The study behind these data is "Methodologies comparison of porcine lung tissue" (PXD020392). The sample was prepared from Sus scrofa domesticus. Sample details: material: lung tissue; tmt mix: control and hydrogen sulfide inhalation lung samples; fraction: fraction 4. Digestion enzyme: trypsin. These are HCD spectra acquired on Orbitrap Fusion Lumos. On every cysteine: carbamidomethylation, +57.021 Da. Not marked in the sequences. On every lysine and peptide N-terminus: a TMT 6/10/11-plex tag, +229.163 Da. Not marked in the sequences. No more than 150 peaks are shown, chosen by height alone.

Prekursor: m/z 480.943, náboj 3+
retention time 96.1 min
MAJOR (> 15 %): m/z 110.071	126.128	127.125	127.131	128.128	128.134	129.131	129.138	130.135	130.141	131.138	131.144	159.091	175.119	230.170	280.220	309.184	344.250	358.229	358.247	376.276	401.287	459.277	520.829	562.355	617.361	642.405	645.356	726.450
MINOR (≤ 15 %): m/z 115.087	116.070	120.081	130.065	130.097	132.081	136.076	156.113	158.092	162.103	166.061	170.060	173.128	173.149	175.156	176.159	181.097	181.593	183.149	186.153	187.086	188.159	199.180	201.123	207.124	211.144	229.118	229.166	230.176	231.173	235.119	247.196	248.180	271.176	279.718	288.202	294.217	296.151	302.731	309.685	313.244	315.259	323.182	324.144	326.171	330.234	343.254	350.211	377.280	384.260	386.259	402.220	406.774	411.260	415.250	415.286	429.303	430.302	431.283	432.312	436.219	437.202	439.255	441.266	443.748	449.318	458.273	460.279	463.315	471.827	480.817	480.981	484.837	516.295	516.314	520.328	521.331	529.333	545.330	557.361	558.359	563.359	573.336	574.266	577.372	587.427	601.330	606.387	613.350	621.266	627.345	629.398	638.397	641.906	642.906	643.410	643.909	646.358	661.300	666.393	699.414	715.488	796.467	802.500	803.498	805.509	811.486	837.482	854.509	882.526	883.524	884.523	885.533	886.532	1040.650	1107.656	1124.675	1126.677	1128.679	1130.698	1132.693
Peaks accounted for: 230.170 is whole tag; 130.141 is reporter; 459.277 is b2; 562.355 is y2; 129.131 is reporter; 159.091 is immonium W; 376.276 is y1; 128.134 is reporter; 131.138 is reporter; 130.135 is reporter; 131.144 is reporter; 127.131 is reporter; 129.138 is reporter; 358.229 is b1; 645.356 is b3; 127.125 is reporter; 128.128 is reporter; 617.361 is a3; 110.071 is immonium H; 126.128 is reporter; 699.414 is y3; 431.283 is a2; 441.266 is b2-18; 330.234 is a1; 627.345 is b3-18; 563.359 is y2 isotope; 350.211 is y3^2; 796.467 is y4; 460.279 is b2 isotope; 545.330 is y2-17; 377.280 is y1 isotope; 646.358 is b3 isotope; 231.173 is whole tag isotope
First choice: QTWPHWK (prob. 0.99)
Modifications: only the fixed ones | Elemental formula: C64[13C]8H103N15[15N]2O14 | Bond coverage: 6 of 6 | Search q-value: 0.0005
Likely co-fragmented peptide: KQPLDLIR (3+), giving 175.119 is y1; 288.202 is y2; 401.287 is y3; 516.314 is y4; 629.398 is y5; 715.488 is b2; 726.450 is y6; 854.509 is y7; 1040.650 is b5